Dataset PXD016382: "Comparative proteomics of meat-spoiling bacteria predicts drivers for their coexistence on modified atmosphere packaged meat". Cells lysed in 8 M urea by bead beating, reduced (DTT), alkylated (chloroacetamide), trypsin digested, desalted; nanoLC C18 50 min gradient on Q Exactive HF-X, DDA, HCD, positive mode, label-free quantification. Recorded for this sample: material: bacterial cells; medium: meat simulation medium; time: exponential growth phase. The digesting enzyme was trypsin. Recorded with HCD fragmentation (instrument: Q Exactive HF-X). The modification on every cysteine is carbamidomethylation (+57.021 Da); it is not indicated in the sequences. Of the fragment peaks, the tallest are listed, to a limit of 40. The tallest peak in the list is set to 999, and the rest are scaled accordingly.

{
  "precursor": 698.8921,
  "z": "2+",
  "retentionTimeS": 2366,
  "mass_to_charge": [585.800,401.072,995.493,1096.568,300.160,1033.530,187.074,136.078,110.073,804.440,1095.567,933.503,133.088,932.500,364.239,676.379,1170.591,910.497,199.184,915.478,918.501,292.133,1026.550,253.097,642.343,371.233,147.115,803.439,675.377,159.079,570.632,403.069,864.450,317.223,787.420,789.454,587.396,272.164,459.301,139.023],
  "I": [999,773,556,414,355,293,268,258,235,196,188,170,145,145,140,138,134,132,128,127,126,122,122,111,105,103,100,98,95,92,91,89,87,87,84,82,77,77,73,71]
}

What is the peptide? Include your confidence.
IIHDESDLIVSR
Confidence: very likely

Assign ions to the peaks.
[(110.073, "imm H"), (199.184, "a2"), (364.239, "b3"), (585.800, "y10(2+)"), (587.396, "y5"), (642.343, "y11(2+)"), (789.454, "y7"), (918.501, "y8"), (1033.530, "y9"), (1170.591, "y10")]
Likely co-fragmented peptide: DAIYQQTDAAGLK [z=2] - y1 147.115, b2 187.074, b3 300.160, y3 317.223, y5 459.301, y7 675.377, y8 803.439